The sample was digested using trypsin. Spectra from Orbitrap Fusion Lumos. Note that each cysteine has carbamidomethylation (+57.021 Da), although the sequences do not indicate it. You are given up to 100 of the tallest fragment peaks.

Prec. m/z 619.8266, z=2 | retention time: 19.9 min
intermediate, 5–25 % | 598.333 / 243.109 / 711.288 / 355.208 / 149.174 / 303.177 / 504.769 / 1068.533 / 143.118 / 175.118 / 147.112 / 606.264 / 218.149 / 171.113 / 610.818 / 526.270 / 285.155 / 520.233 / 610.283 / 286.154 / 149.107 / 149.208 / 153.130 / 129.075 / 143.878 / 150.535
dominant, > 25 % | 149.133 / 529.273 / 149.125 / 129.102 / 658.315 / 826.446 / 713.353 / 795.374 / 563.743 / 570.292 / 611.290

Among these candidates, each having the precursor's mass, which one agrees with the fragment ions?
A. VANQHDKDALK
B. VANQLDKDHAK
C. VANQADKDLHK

B - VANQLDKDHAK. The number of matched b and y ions is 6 for A, 10 for B and 6 for C.

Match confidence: 99%
Assignments:
y1 147.112
y2 218.149
y3 355.208
y5 598.333
y6 713.353
y7 826.446
y9 1068.533
y10²⁺ 570.292
b2 171.113
b3 285.155
y1-H2O 129.102
y9-NH3²⁺ 526.270
a2 143.118
precursor-H2O²⁺ 610.818